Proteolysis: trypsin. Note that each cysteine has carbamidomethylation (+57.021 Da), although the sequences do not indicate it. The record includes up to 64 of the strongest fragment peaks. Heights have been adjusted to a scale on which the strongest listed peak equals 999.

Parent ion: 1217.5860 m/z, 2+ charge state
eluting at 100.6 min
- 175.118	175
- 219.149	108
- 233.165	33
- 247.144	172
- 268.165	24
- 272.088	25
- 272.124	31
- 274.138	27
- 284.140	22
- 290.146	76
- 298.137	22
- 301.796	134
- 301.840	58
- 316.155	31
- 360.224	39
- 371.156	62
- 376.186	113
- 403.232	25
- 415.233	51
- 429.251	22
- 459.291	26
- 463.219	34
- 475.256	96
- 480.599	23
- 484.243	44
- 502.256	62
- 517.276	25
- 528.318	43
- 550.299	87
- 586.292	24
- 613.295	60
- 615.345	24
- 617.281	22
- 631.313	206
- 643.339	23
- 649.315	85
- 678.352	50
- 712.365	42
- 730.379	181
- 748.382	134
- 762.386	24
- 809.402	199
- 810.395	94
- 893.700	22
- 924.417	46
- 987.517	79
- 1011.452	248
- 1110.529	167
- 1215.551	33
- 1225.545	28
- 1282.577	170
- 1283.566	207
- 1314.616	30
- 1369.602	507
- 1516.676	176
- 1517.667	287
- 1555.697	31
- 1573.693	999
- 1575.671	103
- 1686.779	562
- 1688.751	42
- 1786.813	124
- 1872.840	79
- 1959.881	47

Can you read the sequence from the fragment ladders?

A precursor at m/z 1217.5860 with charge 2+ means a neutral mass of 2433.157 Da.

The y ladder begins at 19.018 (water plus a proton) and is read from the C-terminus:
y1 175.118: +156.100 = R
y2 290.146: +115.028 = D
y3 403.232: +113.086 = L/I
y4 550.299: +147.067 = F
y5 678.352: +128.053 = Q
y6 809.402: +131.050 = M
y7 924.417: +115.015 = D
y8 1011.452: +87.035 = S
y9 1110.529: +99.077 = V
y10 1225.545: +115.016 = D
y11 1282.577: +57.032 = G
y12 1369.602: +87.025 = S
y13 1516.676: +147.074 = F
y14 1573.693: +57.017 = G
y15 1686.779: +113.086 = L/I
Gap from the last y ion to MH+: 747.39 = an unresolved gap

b ions in order from the N-terminus, measured from a proton (1.007):
b2 247.144: +246.137 = a gap that could be F + V
b3 360.224: +113.080 = L/I
b4 475.256: +115.032 = D
b6 649.315: +174.059 = maybe S + S
b7 748.382: +99.067 = V

Putting the steps together: {246.137}LD{174.059}VLGFSGDVSDMQFLDR. This is not a full sequence. I and L are not distinguished.

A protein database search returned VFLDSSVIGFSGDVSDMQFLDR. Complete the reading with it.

246.137 Da is VF, whose residues add up to 246.137.
174.059 Da is SS, whose residues add up to 174.064.
Its calculated mass is 2433.152 Da, and the precursor gives 2433.157.

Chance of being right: 99%
Marked peaks: y14 at 1573.69; y15 at 1686.78; y12 at 1369.60; y13 iso1 at 1517.67; y8 at 1011.45; b6-H2O at 631.31; y6 at 809.40; b7-H2O at 730.38; y13 at 1516.68; y1 at 175.12; b2 at 247.14; y11 at 1282.58; y9 at 1110.53; b7 at 748.38; int. FLD at 376.19; a2 at 219.15; b4 at 475.26; y4 at 550.30; b6 at 649.32; y2 at 290.15; y5 at 678.35; y18 at 1959.88; y7 at 924.42; b3 at 360.22; int. FLDS at 463.22; y14-H2O at 1555.70; int. GDV at 272.12; y10 at 1225.55; int. SSV at 274.14; y3 at 403.23